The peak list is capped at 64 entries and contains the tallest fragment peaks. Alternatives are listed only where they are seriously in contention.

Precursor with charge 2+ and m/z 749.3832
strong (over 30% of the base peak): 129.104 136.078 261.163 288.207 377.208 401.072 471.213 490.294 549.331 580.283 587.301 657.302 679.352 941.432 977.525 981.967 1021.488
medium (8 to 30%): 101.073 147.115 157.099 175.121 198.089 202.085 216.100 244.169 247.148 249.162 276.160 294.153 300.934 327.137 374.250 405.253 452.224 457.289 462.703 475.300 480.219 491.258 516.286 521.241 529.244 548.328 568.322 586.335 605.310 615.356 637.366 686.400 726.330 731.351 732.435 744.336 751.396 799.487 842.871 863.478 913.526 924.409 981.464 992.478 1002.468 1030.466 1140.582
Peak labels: 147.115 y1, 294.153 y2, 452.224 y4, 580.283 y6, 679.352 y7, 863.478 y9, 977.525 y10, 1140.582 y11, 157.099 b2, 521.241 b5, 516.286 y6-CH4SO, 615.356 y7-CH4SO, 913.526 y10-CH4SO, 731.351 b7-NH3, 129.104 a2, 136.078 Imm-Y
Leading candidate: GVSNYNLAVGAGTM[+15.9949]K
Match confidence: 0.99
Theoretical neutral mass: 1496.7293 Da
Intensity explained: 29%
Bonds covered: 9 of 14

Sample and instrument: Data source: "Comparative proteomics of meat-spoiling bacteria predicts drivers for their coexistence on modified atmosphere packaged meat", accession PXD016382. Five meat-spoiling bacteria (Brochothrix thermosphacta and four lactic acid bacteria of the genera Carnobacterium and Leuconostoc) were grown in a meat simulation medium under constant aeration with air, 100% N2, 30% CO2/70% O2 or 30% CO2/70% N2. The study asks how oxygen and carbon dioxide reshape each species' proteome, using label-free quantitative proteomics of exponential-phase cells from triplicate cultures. Recorded for this sample: material: bacterial cells; medium: meat simulation medium; time: exponential growth phase. The peptides result from digestion with trypsin. Acquisition details: instrument Q Exactive HF-X, fragmentation HCD.